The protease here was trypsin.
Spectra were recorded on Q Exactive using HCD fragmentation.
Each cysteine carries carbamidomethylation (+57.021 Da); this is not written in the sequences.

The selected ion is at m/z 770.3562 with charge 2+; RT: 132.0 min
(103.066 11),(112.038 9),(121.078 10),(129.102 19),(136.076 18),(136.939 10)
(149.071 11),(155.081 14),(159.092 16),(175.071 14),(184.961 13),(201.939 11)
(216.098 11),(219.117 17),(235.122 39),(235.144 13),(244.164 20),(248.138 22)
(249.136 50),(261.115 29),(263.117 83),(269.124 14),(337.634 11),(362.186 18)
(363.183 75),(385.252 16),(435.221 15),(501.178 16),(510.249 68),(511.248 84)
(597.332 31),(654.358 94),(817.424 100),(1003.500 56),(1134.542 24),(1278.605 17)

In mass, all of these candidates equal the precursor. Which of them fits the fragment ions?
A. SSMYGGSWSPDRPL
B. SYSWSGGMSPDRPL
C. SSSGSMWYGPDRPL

C.

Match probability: 0.90
Marked peaks: y3 385.25; y5 597.33; y6 654.36; y7 817.42; y8 1003.50; y9 1134.54; y11 1278.61; b2 175.07; imm(Y) 136.08; imm(W) 159.09